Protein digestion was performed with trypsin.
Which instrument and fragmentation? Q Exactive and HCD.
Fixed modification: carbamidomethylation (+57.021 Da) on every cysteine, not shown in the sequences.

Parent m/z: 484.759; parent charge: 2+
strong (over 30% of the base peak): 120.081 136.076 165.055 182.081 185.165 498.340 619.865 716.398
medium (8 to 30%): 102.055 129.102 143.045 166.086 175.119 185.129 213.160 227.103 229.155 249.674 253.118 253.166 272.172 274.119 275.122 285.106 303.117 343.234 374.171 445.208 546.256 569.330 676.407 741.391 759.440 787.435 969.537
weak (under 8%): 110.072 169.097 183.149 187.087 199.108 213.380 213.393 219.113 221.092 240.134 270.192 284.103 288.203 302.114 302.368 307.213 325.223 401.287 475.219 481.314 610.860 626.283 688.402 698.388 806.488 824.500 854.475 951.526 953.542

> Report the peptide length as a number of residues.
8 amino acid residues.

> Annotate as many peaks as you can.
y1 +Y at 182.081; y2 +A at 253.118; y5 +PEF at 626.283; b3 +KIT at 343.234; b5 +PE at 569.330; b6 +F at 716.398; b7 +A at 787.435; b3-H2O at 325.223; b6-H2O at 698.388; a6 at 688.402; a7 at 759.440; internal PEF at 374.171; internal PEFA at 445.208; internal TPEF at 475.219; imm E at 102.055; imm F at 120.081; imm Y at 136.076

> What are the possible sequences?
KITPEFAY
Probability correct: 95%

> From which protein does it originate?
Autotransporter outer membrane beta-barrel domain-containing protein (JBK99_00990, A0AAN5PZF5), residues 49 to 56 (other genes whose proteins hold it: 3).

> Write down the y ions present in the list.
y1, y2 and y5.